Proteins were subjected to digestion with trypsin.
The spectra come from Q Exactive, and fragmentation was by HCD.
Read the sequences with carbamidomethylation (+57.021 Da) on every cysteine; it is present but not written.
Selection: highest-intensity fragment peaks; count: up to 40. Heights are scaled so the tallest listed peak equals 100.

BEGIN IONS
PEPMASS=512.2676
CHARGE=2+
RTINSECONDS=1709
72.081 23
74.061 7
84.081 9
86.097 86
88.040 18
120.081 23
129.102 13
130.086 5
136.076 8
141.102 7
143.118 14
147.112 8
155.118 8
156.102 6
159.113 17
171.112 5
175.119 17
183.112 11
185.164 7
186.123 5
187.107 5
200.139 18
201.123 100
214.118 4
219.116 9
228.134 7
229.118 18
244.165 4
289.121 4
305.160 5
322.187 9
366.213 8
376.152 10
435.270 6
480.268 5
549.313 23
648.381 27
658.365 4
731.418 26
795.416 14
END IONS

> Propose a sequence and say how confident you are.
DIM(ox)VNIFR
Match probability: 99%

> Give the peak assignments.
{"imm. V": 72.08, "imm. L/I": 86.10, "a1": 88.04, "imm. F": 120.08, "y1": 175.12, "internal VN-CO": 186.12, "internal NI-CO": 200.14, "a2": 201.12, "internal VN": 214.12, "internal NI": 228.13, "b2": 229.12, "y2-NH3": 305.16, "y2": 322.19, "b3": 376.15, "y3": 435.27, "prec-CH4SO²⁺": 480.27, "y4": 549.31, "y5": 648.38, "y6-CH4SO": 731.42, "y6": 795.42}

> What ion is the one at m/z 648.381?
m/z 648.381 is due to y5, that is, the last 5 residues (VNIFR), charge 1+.

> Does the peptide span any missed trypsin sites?
There are none.

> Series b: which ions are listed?
b2 and b3.

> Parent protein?
Glutamate dehydrogenase (Cthe_0374, A3DCD3, Acetivibrio thermocellus), residues 401 to 408.